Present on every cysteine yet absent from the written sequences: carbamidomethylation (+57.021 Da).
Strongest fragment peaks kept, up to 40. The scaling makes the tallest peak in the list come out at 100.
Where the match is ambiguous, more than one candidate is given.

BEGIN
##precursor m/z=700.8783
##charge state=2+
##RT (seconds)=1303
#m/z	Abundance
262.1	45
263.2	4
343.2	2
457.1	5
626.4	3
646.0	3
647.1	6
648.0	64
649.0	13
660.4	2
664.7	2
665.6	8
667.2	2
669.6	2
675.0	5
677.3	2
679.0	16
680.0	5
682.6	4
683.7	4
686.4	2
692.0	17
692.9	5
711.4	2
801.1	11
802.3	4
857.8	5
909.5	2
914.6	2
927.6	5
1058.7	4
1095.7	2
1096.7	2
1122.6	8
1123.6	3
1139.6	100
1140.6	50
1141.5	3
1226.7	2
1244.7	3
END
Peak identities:
1139.6	b11+
1140.6	b11+ iso1
262.1	y2+
692.0	prec-H2O++
1122.6	b11-NH3+
457.1	y4-NH3+
927.6	b9+
1058.7	y10+
626.4	b6+
1123.6	b11-NH3+ iso1
1244.7	y12+
343.2	b3+
909.5	b9-H2O+
Leading candidate: RGEALVISTPDSR
Certainty: very high, 99%
Monoisotopic mass: 1399.7419 Da | Error: +0.1 ppm | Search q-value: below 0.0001 | Taxon: Eubacterium limosum | Stretches of unproven order: G2-E3, A4-V6, I7-T9, P10-D11, S12-R13

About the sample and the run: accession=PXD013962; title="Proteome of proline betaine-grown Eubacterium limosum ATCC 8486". The sample analysed here came from Eubacterium limosum. Experimental condition: strain: ATCC 8486; material: cells; medium: defined medium with 50 mM proline betaine; treatment: growth substrate proline betaine. Digestion protease: trypsin. Data acquired on Orbitrap Fusion. Low-resolution MS/MS; allow 0.5 m/z on fragment masses.